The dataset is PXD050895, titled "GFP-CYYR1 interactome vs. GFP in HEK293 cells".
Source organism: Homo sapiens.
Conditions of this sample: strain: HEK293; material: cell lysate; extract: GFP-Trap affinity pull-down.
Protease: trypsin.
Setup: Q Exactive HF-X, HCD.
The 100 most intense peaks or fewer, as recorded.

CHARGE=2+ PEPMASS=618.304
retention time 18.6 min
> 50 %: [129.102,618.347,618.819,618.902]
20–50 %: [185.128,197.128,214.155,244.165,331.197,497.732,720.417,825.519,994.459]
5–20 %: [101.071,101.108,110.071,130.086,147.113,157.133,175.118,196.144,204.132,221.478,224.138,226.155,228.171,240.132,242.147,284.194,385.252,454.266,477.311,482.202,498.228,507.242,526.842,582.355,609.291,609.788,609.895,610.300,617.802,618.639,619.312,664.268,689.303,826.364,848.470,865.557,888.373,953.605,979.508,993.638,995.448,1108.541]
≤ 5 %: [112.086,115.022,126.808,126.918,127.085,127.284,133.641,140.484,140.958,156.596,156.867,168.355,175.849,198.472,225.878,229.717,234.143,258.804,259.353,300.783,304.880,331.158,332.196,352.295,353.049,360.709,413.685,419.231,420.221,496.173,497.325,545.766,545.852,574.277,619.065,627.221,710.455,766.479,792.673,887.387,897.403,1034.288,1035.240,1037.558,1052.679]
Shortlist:
  QLPAHDQDPSK	99%
Calculated mass: 1234.5942 Da
Bond coverage: 8 of 10
Protein match: Testin (TES, Q9UGI8)
Order taken from the database: Q1-L2, Q7-D8
Interpreted peaks: 147.113: y1; 234.143: y2; 331.197: y3; 574.277: y5; 689.303: y6; 826.364: y7; 413.685: y7^2; 897.403: y8; 994.459: y9; 497.732: y9^2; 242.147: b2; 129.102: y1-H2O; 130.086: y1-NH3; 545.766: y10-NH3^2; 224.138: b2-H2O; 887.387: b8-H2O; 888.373: b8-NH3; 101.071: a1; 214.155: a2; 609.291: parent-H2O^2; 609.788: parent-NH3^2; 496.173: internal HDQD; 664.268: internal PAHDQD; 101.108: imm K; 110.071: imm H
Probable second peptide in the scan: ALVKPKEVKPK (2+, m/z 618.91): 185.128: b2; 244.165: y2; 284.194: b3; 766.479: b7; 825.519: y7; 953.605: y8; 993.638: b9; 1052.679: y9